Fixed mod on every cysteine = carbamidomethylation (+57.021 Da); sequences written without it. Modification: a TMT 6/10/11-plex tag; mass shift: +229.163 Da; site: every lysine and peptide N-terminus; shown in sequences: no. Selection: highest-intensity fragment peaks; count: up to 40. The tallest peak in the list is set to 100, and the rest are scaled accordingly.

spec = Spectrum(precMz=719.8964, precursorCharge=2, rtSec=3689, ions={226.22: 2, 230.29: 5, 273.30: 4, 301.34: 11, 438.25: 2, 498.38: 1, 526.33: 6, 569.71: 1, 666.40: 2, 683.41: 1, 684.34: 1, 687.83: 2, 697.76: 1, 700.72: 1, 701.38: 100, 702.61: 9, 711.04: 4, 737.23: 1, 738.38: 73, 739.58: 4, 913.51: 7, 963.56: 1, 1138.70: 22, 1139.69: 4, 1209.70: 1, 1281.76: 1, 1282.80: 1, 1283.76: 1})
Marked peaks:
  701.38 y6
  913.51 y8 +PD
  1138.70 y10 +PQ
  301.34 b1 +A
  526.33 b3 +PQ
  738.38 b5 +PD
  963.56 b7 +PQ
  683.41 y6-H2O
  273.30 a1
  498.38 a3
  711.04 precursor-H2O++
  739.58 b5 isotope
  1139.69 y10 isotope
Matches:
1. APQPDPQLTSR (prob. 90%)
Modified residues: only the fixed ones
Molecular formula: C59[13C]4H104N17[15N]O20
Monoisotopic mass: 1437.7779 Da
Source protein: Zinc finger protein ZPR1 (PAPYR_5223, A0ABQ8UQF1)

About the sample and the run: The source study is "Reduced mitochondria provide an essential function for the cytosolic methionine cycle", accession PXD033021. This one is from Paratrimastix pyriformis. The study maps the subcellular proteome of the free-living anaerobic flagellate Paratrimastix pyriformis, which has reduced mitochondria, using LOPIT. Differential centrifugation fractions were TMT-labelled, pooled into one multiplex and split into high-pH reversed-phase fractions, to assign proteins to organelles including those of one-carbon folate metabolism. Sample conditions: material: cells; tmt channels: differential centrifugation subcellular fractions (LOPIT). Peptides were produced with trypsin as the protease. Fragmentation by CID; spectra measured on Orbitrap Fusion. MS2 resolution: low (0.5 m/z tolerance).